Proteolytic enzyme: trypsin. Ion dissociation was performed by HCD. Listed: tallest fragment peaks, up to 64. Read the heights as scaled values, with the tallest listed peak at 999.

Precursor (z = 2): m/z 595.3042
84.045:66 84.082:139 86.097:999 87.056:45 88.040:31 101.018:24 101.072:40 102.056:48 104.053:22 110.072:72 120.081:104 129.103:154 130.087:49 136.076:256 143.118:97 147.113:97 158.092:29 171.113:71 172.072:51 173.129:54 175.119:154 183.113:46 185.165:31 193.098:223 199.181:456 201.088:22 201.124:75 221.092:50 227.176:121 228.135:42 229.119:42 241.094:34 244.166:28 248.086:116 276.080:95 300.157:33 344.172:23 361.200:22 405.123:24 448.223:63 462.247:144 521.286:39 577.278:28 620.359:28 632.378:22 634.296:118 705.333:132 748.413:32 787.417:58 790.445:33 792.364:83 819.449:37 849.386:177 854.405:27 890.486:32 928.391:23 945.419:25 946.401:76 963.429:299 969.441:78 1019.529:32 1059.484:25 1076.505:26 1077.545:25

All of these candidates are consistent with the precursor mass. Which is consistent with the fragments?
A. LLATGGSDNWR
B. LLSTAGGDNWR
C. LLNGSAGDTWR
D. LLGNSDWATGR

Choose C, LLNGSAGDTWR.

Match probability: 99%
Marked peaks: 86.097 [immonium L/I], 199.181 [a2], 963.429 [y9], 849.386 [y8], 175.119 [y1], 462.247 [y3], 705.333 [y6], 227.176 [b2], 634.296 [y5], 792.364 [y7], 946.401 [y9-NH3], 172.072 [internal-NG], 87.056 [immonium N], 228.135 [internal-LN], 88.040 [immonium D], 158.092 [y1-NH3], 577.278 [y4], 1076.505 [y10], 1059.484 [y10-NH3], 945.419 [y9-H2O], 344.172 [y2-NH3], 361.200 [y2]